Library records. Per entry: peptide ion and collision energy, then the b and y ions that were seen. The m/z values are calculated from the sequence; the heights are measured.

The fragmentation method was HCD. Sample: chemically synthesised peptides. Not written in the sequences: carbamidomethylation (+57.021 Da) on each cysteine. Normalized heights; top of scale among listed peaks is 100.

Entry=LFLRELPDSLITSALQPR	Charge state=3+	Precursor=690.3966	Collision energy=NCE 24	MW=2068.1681
peak_mz  Int. %  ion
175.1190  2  y1
261.1598  3  b2
272.1717  29  y2
336.1954  1  y6^2
386.7192  7  y7^2
400.2303  17  y3
443.2613  6  y8^2
513.3143  41  y4
536.2953  18  b9^2
584.3515  34  y5
592.8373  38  b10^2
649.3793  29  b11^2
671.3835  41  y6
699.9032  28  b12^2
770.4225  20  y14^2
772.4312  100  y7
778.9377  6  b14^2
835.4798  6  b15^2
885.5153  22  y8
899.5091  8  b16^2
1071.5834  11  b9
1184.6674  34  b10
1297.7515  9  b11

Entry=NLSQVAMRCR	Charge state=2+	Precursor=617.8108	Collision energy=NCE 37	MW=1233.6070
peak_mz  Int. %  ion
175.1190  100  y1
228.1343  87  b2
315.1663  16  b3
335.1496  20  y2
347.1678  8  y5^2
443.2249  21  b4
460.7313  12  y7^2
504.2473  41  y8^2
560.7893  50  y9^2
693.3283  18  y5
792.3967  13  y6
1007.4873  18  y8
1060.5027  21  b9

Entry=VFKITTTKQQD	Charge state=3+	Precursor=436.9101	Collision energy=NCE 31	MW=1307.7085
peak_mz  Int. %  ion
134.0448  91  y1
247.1441  41  b2
262.1034  25  y2
295.1891  7  b5^2
310.1559  5  y5^2
375.2391  18  b3
390.1619  32  y3
488.3231  27  b4
518.2569  86  y4
531.7931  71  y9^2
589.3708  18  b5
605.3273  89  y10^2
619.3046  100  y5
690.4185  12  b6
720.3522  46  y6
821.4000  95  y7
934.4840  73  y8

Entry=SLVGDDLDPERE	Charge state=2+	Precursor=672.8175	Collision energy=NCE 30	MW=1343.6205
peak_mz  Int. %  ion
148.0604  5  y1
201.1234  88  b2
300.1918  14  b3
304.1616  6  y2
357.2133  3  b4
433.2041  2  y3
472.2402  6  b5
530.2569  100  y4
572.7595  12  y10^2
587.2672  3  b6
645.2839  27  y5
758.3679  18  y6
815.3781  2  b8
873.3948  21  y7
988.4218  16  y8
1045.4432  90  y9
1144.5117  34  y10

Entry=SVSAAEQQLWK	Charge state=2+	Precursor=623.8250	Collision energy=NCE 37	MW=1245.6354
peak_mz  Int. %  ion
147.1128  30  y1
187.1077  100  b2
274.1397  24  b3
333.1921  63  y2
345.1768  4  b4
416.2140  2  b5
446.2762  35  y3
545.2566  1  b6
574.3348  19  y4
702.3933  21  y5
801.3737  1  b8
831.4359  26  y6
902.4730  39  y7
914.4578  3  b9
973.5101  14  y8
1060.5422  39  y9

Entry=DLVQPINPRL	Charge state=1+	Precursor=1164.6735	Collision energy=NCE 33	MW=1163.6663
peak_mz  Int. %  ion
229.1183  18  b2
328.1867  24  b3
385.2558  39  y3
456.2453  14  b4
499.2987  10  y4
553.2980  10  b5
666.3821  5  b6
709.4355  20  y6
780.4250  6  b7
837.4941  5  y7
936.5625  14  y8
1033.5789  13  b9
1049.6466  100  y9

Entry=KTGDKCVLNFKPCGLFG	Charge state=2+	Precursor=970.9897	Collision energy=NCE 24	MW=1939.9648
peak_mz  Int. %  ion
402.1983  29  b4
530.2933  14  b5
650.2966  86  y6
778.3916  29  y7
789.3923  14  b7
859.9395  100  b15^2
902.4764  14  b8
906.9422  43  y16^2
925.4600  29  y8
933.4737  86  b16^2
1039.5029  14  y9
1163.5878  14  b10
1291.6827  43  b11

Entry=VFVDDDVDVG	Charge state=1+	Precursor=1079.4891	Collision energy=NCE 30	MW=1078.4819
peak_mz  Int. %  ion
247.1441  100  b2
346.2125  18  b3
461.2395  24  b4
576.2664  13  b5
691.2933  42  b6
790.3618  7  b7
905.3887  19  b8

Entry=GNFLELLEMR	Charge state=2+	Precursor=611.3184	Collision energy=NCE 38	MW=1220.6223
peak_mz  Int. %  ion
172.0717  68  b2
175.1190  25  y1
306.1594  52  y2
319.1401  33  b3
432.2242  3  b4
435.2020  23  y3
548.2861  34  y4
561.2667  2  b5
661.3702  58  y5
790.4128  100  y6
903.4968  53  y7
1050.5652  15  y8

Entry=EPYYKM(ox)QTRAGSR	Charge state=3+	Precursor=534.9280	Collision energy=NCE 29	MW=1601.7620
peak_mz  Int. %  ion
175.1190  5  y1
227.1026  5  b2
273.6590  2  y5^2
319.1725  2  y3
324.1828  5  y6^2
388.2121  13  y7^2
390.2096  5  y4
461.7298  57  y8^2
525.7773  100  y9^2
607.3090  60  y10^2
688.8406  58  y11^2
714.8325  3  b12^2
737.3670  3  y12^2

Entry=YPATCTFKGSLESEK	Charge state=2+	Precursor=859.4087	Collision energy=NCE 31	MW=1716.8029
peak_mz  Int. %  ion
147.1128  27  y1
261.1234  33  b2
276.1554  7  y2
332.1605  13  b3
363.1874  27  y3
433.2082  13  b4
492.2300  7  y4
692.3461  13  y6
693.8321  20  y12^2
729.3506  13  y13^2
749.3676  27  y7
777.8771  100  y14^2
786.3560  7  b14^2
877.4625  20  y8
969.4499  7  b8
1024.5310  20  y9
1125.5786  20  y10
1285.6093  20  y11
1355.6300  7  b12
1386.6570  20  y12
1457.6941  20  y13

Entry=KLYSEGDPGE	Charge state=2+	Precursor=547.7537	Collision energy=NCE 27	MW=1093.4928
peak_mz  Int. %  ion
148.0604  23  y1
205.0819  7  y2
242.1863  3  b2
302.1347  100  y3
397.1900  2  b7^2
405.2496  8  b3
417.1616  3  y4
445.7163  4  b8^2
474.2271  2  b9^2
492.2816  3  b4
603.2256  1  y6
621.3243  7  b5
678.3457  3  b6
690.2577  4  y7
793.3727  84  b7
853.3210  2  y8
890.4254  2  b8
947.4469  21  b9